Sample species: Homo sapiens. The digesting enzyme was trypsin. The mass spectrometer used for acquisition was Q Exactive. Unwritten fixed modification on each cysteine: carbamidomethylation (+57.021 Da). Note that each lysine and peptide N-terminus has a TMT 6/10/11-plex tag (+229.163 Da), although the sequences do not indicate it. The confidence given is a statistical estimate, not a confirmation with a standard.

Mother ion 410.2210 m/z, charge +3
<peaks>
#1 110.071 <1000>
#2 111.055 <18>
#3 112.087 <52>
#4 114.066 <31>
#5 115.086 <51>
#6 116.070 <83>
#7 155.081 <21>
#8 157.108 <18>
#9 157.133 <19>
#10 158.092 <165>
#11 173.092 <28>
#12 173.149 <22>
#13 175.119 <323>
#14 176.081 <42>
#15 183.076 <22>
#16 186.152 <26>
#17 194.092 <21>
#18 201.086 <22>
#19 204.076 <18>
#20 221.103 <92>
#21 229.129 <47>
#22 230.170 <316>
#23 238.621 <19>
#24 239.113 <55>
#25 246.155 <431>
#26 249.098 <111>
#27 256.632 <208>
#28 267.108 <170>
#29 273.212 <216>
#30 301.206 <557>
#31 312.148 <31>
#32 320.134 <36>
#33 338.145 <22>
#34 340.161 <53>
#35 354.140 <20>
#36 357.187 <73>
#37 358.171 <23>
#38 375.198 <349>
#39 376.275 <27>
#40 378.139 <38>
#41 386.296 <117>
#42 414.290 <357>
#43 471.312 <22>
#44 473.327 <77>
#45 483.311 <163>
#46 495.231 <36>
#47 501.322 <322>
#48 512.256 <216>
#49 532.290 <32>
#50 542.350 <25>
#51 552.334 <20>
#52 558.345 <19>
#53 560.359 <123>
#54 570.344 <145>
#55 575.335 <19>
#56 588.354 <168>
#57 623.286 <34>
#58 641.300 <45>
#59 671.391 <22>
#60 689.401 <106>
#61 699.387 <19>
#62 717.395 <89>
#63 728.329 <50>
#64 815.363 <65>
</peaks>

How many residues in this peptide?
A total of 9 residues.

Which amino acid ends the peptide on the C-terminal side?
Arginine, symbol R.

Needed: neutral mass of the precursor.
From (m/z − 1.00728) × 3 we get 1227.641 Da.

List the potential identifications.
ALSSQ[Deamidated]HQ[Deamidated]AR - confident, 99%

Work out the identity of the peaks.
110.071	immonium H
301.206	b(1)
246.155	y(2)
414.290	b(2)
375.198	y(3)
175.119	y(1)
501.322	b(3)
230.170	cleaved tag
273.212	a(1)
512.256	y(4)
256.632	y(4)^2
267.108	Q[Deamidated]H internal
588.354	b(4)
158.092	y(1)-NH3
483.311	b(3)-H2O
570.344	b(4)-H2O
560.359	a(4)
386.296	a(2)
689.401	a(5)
717.395	b(5)
473.327	a(3)
357.187	y(3)-H2O
815.363	y(7)
239.113	Q[Deamidated]H-CO internal
112.087	immonium R-NH3
728.329	y(6)
229.129	y(2)-NH3
641.300	y(5)
495.231	y(4)-NH3
173.092	Q[Deamidated]A-CO internal
358.171	y(3)-NH3
338.145	HQ[Deamidated]A internal
201.086	Q[Deamidated]A internal
354.140	SQ[Deamidated]H internal
699.387	b(5)-H2O
157.108	y(1)-H2O